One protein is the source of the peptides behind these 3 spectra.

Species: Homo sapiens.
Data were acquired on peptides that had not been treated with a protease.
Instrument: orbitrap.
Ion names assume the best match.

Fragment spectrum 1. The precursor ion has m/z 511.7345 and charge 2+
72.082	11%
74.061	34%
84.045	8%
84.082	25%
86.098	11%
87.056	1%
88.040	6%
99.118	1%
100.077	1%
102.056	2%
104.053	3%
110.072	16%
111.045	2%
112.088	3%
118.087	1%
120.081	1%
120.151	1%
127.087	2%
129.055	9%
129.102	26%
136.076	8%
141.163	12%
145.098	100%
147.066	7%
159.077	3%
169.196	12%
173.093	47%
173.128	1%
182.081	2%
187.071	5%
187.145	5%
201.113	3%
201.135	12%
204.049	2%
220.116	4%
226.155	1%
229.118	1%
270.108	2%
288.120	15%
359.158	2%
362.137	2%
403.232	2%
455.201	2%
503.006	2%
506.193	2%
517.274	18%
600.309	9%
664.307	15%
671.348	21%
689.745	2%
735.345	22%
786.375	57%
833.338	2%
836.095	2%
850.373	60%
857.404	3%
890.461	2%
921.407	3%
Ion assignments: 72.08: immonium V; 74.06: a1; 84.05: immonium E-H2O; 87.06: immonium N; 88.04: immonium D; 100.08: y1-H2O; 102.06: immonium E; 104.05: immonium M; 112.09: immonium R-NH3; 118.09: y1; 145.10: a2; 159.08: int(AD-CO); 173.09: b2; 187.07: int(AD); 229.12: y2-H2O; 270.11: b3-H2O; 288.12: b3; 359.16: b4; 403.23: y3; 506.19: b5; 517.27: y4; 600.31: y5-CH4SO; 664.31: y5; 671.35: y6-CH4SO; 735.35: y6; 786.38: y7-CH4SO; 833.34: y7-NH3; 850.37: y7; 921.41: y8
First choice: TADAM(+15.99)NREV - secure

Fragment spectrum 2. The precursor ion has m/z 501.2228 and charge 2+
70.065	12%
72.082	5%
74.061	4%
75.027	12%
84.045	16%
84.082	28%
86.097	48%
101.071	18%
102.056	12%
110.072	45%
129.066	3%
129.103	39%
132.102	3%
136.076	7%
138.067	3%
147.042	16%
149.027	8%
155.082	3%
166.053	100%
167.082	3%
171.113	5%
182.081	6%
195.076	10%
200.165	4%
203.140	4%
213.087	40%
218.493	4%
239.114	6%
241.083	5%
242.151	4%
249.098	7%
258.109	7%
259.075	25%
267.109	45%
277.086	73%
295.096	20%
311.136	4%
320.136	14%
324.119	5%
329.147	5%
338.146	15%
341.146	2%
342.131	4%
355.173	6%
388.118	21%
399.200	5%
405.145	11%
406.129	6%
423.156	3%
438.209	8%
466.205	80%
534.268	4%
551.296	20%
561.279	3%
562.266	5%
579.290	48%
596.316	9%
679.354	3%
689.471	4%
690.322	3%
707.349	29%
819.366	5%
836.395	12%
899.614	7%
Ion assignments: 84.05: immonium E-H2O; 86.10: immonium L/I; 101.07: immonium Q; 102.06: immonium E; 110.07: immonium H; 166.05: y1; 239.11: a2; 242.15: int(QI); 249.10: b2-H2O; 258.11: int(QE); 267.11: b2; 277.09: y2-H2O; 295.10: y2; 311.14: int(EAQ-H2O); 320.14: b3-H2O; 329.15: int(EAQ); 338.15: b3; 405.15: y3-H2O; 406.13: y3-NH3; 423.16: y3; 438.21: a4; 466.21: b4; 551.30: a5; 561.28: b5-H2O; 562.27: b5-NH3; 579.29: b5; 679.35: a6; 690.32: b6-NH3; 707.35: b6; 819.37: b7-NH3; 836.40: b7
First choice: HEAQIQEM(+15.99) - secure

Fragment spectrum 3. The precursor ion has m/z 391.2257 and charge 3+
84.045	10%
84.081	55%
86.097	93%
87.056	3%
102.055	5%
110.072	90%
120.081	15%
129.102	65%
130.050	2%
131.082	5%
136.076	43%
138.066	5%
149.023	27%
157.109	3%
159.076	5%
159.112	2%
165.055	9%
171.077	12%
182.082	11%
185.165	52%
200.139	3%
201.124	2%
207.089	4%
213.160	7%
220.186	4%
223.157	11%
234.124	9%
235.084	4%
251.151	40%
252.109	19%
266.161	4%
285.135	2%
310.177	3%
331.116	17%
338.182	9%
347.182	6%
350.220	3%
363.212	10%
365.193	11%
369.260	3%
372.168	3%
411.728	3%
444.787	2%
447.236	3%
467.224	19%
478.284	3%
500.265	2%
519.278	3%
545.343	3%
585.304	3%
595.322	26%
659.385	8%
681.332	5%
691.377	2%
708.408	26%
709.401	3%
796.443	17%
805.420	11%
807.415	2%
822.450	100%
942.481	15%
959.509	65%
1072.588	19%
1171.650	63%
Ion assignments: 84.05: immonium E-H2O; 84.08: immonium K-NH3; 86.10: immonium L/I; 87.06: immonium N; 102.06: immonium E; 110.07: immonium H; 136.08: immonium Y; 182.08: y1; 185.17: a2; 213.16: b2; 223.16: int(LH-CO); 251.15: int(LH); 252.11: int(HN); 338.18: y2; 350.22: b3; 365.19: int(LHN); 411.73: y6++; 447.24: b4-NH3; 467.22: y3; 595.32: y4; 691.38: y5-NH3; 708.41: y5; 805.42: y6-NH3; 822.45: y6; 942.48: y7-NH3; 959.51: y7; 1072.59: y8
First choice: VLHNLKERY - secure

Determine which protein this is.
Myosin-9 (MYH9, P35579).